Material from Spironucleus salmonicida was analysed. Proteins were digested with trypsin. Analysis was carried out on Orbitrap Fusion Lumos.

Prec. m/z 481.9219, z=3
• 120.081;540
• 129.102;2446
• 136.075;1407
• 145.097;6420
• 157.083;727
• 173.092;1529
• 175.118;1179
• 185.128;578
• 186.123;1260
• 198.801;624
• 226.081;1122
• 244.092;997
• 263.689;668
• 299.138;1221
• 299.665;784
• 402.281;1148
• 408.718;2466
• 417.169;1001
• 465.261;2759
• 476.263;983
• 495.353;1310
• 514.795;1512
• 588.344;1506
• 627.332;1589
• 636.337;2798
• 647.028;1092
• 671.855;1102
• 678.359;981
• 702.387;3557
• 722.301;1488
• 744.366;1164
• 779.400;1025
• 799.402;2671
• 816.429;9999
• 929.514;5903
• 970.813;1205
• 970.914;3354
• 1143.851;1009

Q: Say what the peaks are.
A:
m/z 175.118: y1
m/z 402.281: y3
m/z 588.344: y5
m/z 702.387: y6
m/z 816.429: y7
m/z 408.718: y7++
m/z 929.514: y8
m/z 465.261: y8++
m/z 514.795: y9++
m/z 636.337: y11++
m/z 671.855: y12++
m/z 173.092: b2
m/z 799.402: y7-NH3
m/z 627.332: y11-H2O++
m/z 145.097: a2
m/z 226.081: int. EN-H2O
m/z 244.092: int. EN

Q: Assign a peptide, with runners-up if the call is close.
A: TAENVINNGEVKR
Conf.: 99%
Runners-up: none close

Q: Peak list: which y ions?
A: y1, y3, y5, y6, y7, y8, y9, y11 and y12.